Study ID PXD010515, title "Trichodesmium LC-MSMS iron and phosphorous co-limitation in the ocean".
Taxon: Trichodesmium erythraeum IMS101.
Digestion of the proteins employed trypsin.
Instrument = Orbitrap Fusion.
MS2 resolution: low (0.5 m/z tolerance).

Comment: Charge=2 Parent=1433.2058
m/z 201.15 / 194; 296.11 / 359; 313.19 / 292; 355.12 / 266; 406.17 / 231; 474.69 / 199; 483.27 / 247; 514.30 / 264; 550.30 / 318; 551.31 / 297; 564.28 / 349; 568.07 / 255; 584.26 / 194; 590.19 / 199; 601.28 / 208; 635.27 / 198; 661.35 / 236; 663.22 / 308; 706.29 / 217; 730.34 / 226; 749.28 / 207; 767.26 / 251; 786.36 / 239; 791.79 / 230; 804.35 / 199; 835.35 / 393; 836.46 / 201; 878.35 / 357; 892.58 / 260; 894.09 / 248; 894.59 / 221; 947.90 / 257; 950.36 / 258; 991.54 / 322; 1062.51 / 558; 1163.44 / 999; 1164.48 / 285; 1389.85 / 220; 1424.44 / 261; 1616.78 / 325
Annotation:
706.29  y6
878.35  y8
991.54  y9
1062.51  y10
1163.44  y11
1389.85  y13
1616.78  y15
894.09  y17++
313.19  b3
950.36  b8
514.30  y4-H2O
601.28  y5-H2O
296.11  b3-NH3
804.35  b7-NH3 or y7-NH3
1424.44  parent-H2O++
1164.48  y11 iso1
Sequences that fit:
1. IAQYSEEEEGINILITALGDSSEEVR (90%)
Theoretical neutral mass: 2864.3927 Da | Mass error: +1.5 ppm | Matched intensity: 47% | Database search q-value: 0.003 | From protein: PBS lyase HEAT-like repeat (Tery_0978, Q117G5) | Residues: 225-250 | Observed mass: 2864.397 Da | Order not shown by the fragments: I1-Q3, Y4-E8, G10-I11, N12-I13, G19-D20, S21-R26